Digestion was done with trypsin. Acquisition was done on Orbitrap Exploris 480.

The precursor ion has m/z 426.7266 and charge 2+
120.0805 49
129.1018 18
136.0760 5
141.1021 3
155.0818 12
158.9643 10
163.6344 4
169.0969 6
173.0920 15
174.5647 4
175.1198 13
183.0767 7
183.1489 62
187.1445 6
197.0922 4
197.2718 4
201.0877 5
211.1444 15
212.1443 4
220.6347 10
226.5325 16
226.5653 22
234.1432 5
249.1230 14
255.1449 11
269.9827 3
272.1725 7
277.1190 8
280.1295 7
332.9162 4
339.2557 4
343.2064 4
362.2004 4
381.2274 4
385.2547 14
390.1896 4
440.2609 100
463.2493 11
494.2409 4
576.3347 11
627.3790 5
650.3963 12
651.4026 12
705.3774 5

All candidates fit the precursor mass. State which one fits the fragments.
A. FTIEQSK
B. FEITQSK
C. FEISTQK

Option B. Count of matched b and y ions: 4 for A, 6 for B and 4 for C.

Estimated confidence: confident
Peak labels: 234.1432 y2, 362.2004 y3, 463.2493 y4, 576.3347 y5, 705.3774 y6, 277.1190 b2, 129.1018 y1-H2O, 249.1230 a2, 120.0805 F immonium